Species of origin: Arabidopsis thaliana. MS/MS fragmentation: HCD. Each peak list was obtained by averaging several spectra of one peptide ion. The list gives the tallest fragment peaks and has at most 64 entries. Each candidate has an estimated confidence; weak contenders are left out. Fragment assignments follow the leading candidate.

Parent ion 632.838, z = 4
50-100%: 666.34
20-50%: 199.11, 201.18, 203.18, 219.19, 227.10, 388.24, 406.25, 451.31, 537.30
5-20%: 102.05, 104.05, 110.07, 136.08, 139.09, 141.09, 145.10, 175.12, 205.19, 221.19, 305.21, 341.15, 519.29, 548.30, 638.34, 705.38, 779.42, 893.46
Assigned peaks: b3 = 666.34, b2 = 537.30, b1 = 406.25, internal PE-CO = 199.11, y1 = 451.31, internal PE = 227.10, a3 = 638.34, imm. E = 102.05, b4 = 779.42, b2-H2O = 519.29, b5 = 893.46, imm. M = 104.05, cleaved tag = 305.21, internal NPE = 341.15, y9++ = 705.38, y6++ = 548.30
ID: (+304.21)-TMEINPENSIMDELRK(+304.21) - 99%
PTMs: an iTRAQ 8-plex tag on the N-terminus and an iTRAQ 8-plex tag on K16; Monoisotopic mass: 2527.3236 Da; Share of listed intensity explained: 60%; Cleavages seen: 8 of 15